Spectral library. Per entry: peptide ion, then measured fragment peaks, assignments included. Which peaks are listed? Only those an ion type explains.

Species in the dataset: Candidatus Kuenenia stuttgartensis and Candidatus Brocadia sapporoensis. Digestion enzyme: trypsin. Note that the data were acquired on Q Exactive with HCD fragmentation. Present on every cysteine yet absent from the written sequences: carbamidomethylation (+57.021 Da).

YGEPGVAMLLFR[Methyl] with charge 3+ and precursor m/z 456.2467
102.056 67 immonium E
104.054 612 immonium M
120.081 259 immonium F
127.087 297 internal PG-CO
136.076 391 immonium Y
155.082 438 internal PG
172.108 384 y1-NH3
175.091 200 internal AM-CO
187.073 65 internal GE
189.136 77 y1
193.098 61 a2
199.181 129 internal LL-CO
203.086 133 internal AM
217.138 211 internal ML-CO
221.093 167 b2
227.177 80 internal LL
233.166 126 internal LF-CO
245.132 117 internal ML
254.151 364 internal PGV
261.160 96 internal LF
284.125 64 internal GEP
316.169 73 internal AML
319.178 360 y2-NH3
325.188 200 internal PGVA
336.204 508 y2
350.136 173 b3
358.218 36 internal MLL
432.261 114 y7²⁺
449.289 999 y3
476.215 60 a5
504.211 228 b5
545.345 47 y4-NH3
562.374 934 y4
603.280 157 b6
646.321 38 a7
674.318 133 b7
693.414 496 y5
764.452 306 y6
805.356 52 b8
Certainty: highly likely

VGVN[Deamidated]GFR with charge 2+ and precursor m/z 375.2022
72.082 999 immonium V
120.082 35 immonium F
129.103 83 a2
157.098 82 b2
158.092 27 y1-NH3
175.120 93 y1
305.162 15 y2-NH3
322.188 16 y2
362.183 12 y3-NH3
379.210 213 y3
477.211 14 y4-NH3
494.238 73 y4
593.307 21 y5
650.328 64 y6
Certainty: almost certain